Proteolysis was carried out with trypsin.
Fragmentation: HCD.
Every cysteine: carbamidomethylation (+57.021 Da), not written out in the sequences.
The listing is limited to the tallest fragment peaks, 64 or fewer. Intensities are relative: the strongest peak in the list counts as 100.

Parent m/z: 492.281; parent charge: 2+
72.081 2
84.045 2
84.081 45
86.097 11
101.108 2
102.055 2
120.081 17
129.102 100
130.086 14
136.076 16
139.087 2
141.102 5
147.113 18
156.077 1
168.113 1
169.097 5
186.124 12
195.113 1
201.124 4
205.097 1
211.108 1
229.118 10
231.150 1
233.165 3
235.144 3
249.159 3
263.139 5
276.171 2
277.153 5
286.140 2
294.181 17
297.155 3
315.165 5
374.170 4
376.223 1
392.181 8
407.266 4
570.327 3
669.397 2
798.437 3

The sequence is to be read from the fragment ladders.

The 2+ precursor at m/z 492.281 corresponds to a neutral mass of 982.547 Da.

For the y series, read from the C-terminus and start from water plus a proton (19.018):
y1 147.113: +128.095 = K
y2 294.181: +147.068 = F
y3 407.266: +113.085 = L/I
y4 570.327: +163.061 = Y
y5 669.397: +99.070 = V
y6 798.437: +129.040 = E
Remaining mass between the last y ion and MH+: 185.12 = possibly G + K

b ions read from the N-terminal end; the starting point is a proton (1.007):
b2 186.124: +185.117 = possibly G + K
b3 315.165: +129.041 = E

Sequence with mass gaps: <185.117>EVYLFK. L is written for L/I.

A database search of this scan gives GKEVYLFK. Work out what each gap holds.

The gap of 185.117 is GK, calculated 185.116.
Total: 982.549 Da calculated, 982.547 Da from the precursor.

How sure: 99%
Matched peaks:
* 72.081 = imm(V)
* 84.045 = imm(E-H2O)
* 84.081 = imm(K-NH3)
* 86.097 = imm(L/I)
* 101.108 = imm(K)
* 102.055 = imm(E)
* 120.081 = imm(F)
* 129.102 = y1-H2O
* 130.086 = y1-NH3
* 136.076 = imm(Y)
* 147.113 = y1
* 168.113 = b2-H2O
* 169.097 = b2-NH3
* 186.124 = b2
* 276.171 = y2-H2O
* 277.153 = y2-NH3
* 294.181 = y2
* 297.155 = b3-H2O
* 315.165 = b3
* 374.170 = int(EVY-H2O)
* 376.223 = int(VYL)
* 392.181 = int(EVY)
* 407.266 = y3
* 570.327 = y4
* 669.397 = y5
* 798.437 = y6